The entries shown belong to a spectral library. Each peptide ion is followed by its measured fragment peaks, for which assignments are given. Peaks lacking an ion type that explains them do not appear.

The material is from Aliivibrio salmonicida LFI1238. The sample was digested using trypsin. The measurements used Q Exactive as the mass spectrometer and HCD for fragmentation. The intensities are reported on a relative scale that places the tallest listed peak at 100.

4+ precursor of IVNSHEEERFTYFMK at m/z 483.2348
```text
1. 136.076 53 "imm(Y)"
2. 147.113 63 "y(1)"
3. 185.165 100 "a(2)"
4. 213.160 18 "b(2)"
5. 260.143 6 "y(2)-H2O"
6. 278.153 31 "y(2)"
7. 339.141 5 "internal-NSH"
8. 354.141 6 "internal-SHE"
9. 425.221 13 "y(3)"
10. 496.755 6 "y(7)++"
11. 506.234 29 "y(11)+++"
12. 535.245 16 "y(12)+++"
13. 561.275 20 "y(8)++"
14. 573.260 19 "y(13)+++"
15. 588.286 5 "y(4)"
16. 606.280 27 "y(14)+++"
17. 690.318 24 "y(10)++"
18. 758.849 22 "y(11)++"
19. 802.364 19 "y(12)++"
20. 802.863 22 "y(12)++ M+1"
21. 859.386 16 "y(13)++"
22. 992.495 8 "y(7)"
```
Probability: 99%